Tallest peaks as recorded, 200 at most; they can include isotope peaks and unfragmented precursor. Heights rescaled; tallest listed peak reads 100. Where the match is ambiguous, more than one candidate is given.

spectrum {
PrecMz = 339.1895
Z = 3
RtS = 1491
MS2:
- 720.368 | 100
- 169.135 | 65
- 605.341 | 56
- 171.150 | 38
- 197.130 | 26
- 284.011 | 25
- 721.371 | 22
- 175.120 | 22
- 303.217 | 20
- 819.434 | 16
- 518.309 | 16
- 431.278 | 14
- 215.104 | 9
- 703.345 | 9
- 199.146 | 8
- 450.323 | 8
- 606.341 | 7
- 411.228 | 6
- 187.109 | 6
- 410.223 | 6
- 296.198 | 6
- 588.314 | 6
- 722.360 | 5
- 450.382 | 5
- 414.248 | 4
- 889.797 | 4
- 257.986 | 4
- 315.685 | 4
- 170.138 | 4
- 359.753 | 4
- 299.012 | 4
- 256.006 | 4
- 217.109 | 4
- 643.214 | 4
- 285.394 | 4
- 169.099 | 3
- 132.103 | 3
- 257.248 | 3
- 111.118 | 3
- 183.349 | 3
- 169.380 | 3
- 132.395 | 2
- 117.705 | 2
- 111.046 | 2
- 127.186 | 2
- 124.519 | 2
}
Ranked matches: {"PVVDSSQKR": "confident, 99%"}
Molecular formula: C42H74N14O15
Calculated monoisotopic mass: 1014.5458 Da
Error: +0.8 ppm
Explained intensity: 81%
From protein: Cytosolic acyl coenzyme A thioester hydrolase (ACOT7, O00154)
Organism: Homo sapiens
Order taken from the database: P1-V2
Ion assignments: 720.368 y6, 169.135 a2, 605.341 y5, 171.150 internal VV-CO, 197.130 b2, 721.371 y6 iso1, 175.120 y1, 303.217 y2, 819.434 y7, 518.309 y4, 431.278 y3, 215.104 internal VD, 703.345 y6-NH3, 199.146 internal VV, 606.341 y5 iso1, 411.228 b4, 187.109 internal VD-CO, 410.223 y7^2+, 296.198 b3, 588.314 y5-NH3, 414.248 y3-NH3, 170.138 a2 iso1

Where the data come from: The sample was prepared from Homo sapiens. The experiment used HCD for fragmentation.